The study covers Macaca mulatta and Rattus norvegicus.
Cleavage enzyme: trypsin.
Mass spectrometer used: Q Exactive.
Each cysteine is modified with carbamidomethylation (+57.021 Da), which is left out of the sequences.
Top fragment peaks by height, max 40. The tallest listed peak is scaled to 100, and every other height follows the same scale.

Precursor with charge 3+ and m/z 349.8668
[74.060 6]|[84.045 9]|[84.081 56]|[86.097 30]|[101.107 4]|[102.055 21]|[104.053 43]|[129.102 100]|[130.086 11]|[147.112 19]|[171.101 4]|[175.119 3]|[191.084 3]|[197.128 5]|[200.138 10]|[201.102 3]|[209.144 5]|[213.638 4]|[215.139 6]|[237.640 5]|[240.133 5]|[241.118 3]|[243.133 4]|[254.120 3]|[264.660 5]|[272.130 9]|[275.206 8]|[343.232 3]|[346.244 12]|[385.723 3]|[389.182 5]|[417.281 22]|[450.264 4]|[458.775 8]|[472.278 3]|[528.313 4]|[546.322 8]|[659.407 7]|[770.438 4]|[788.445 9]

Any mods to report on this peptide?
Modifications to report: none.

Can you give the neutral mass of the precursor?
1046.579 Da, where the mass equals 3 times (m/z − 1.00728).

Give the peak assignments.
y1 2+ (74.060), E-H2O immonium (84.045), K-NH3 immonium (84.081), L/I immonium (86.097), K immonium (101.107), E immonium (102.055), M immonium (104.053), y1-H2O (129.102), y1-NH3 (130.086), y1 (147.112), AK internal (200.138), y4 2+ (209.144), EL-CO internal (215.139), EL internal (243.133), y5-H2O 2+ (264.660), y2 (275.206), y3 (346.244), y7-H2O 2+ (385.723), b3 (389.182), y4 (417.281), y8-NH3 2+ (450.264), y8 2+ (458.775), y5-H2O (528.313), y5 (546.322), y6 (659.407), y7-H2O (770.438), y7 (788.445)

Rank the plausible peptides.
MKELEAAKK
Conf.: 99%

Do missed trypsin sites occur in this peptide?
No cut occurred after K2 and K8, so the count is 2.

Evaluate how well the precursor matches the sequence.
Referenced to the computed m/z of 349.8671, the error is -0.8 ppm.

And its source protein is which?
Protein kinase C and casein kinase substrate in neurons protein 1 (Pacsin1, Q9Z0W5, Rattus norvegicus), residues 147 to 155 (shared; other genes: 1).

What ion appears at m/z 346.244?
For m/z 346.244, the assignment is y3: the last 3 residues (AKK), charge 1+.